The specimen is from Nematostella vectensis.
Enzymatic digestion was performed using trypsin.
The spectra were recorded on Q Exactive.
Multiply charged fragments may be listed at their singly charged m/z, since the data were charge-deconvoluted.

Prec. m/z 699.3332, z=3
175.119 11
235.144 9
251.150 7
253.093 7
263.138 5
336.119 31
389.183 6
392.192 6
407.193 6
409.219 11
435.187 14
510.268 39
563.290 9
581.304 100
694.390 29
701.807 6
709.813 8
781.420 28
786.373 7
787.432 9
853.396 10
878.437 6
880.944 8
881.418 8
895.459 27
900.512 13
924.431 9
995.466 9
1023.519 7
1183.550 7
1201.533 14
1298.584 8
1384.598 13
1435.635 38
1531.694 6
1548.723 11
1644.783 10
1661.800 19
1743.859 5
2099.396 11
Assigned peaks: 175.12 (y1 +R), 409.22 (y3 +FS), 510.27 (y4 +T), 581.30 (y5 +A), 694.39 (y6 +L), 781.42 (y7 +S), 895.46 (y8 +N), 1023.52 (y10 +GA), 1183.55 (y11 +C[+57.0215]), 1298.58 (y12 +D), 1435.64 (y13 +H), 1548.72 (y14 +L), 1661.80 (y15 +I), 880.94 (y16^2+ +V), 336.12 (b3 +GDY), 435.19 (b4 +V), 1201.53 (b11), 701.81 (b13^2+ +NS), 392.19 (y3-17), 563.29 (y5-18), 878.44 (y8-17), 709.81 (y13-17^2+), 1531.69 (y14-17), 1644.78 (y15-17), 1743.86 (y16-17), 1384.60 (b13-18), 407.19 (a4), 235.14 (internal YV-28), 251.15 (internal LH), 253.09 (internal HD), 263.14 (internal YV)
First choice: GDYVILHDC[+57.0215]GANSLATFSR
Confidence: 99%
Alternative assignments: none found
Modifications: carbamidomethylation on C9
Protein: Orn/DAP/Arg decarboxylase 2 N-terminal domain-containing protein (NEMVEDRAFT_v1g237274, A7SHW6)
Taxon: Nematostella vectensis
Observed mass: 2094.978 Da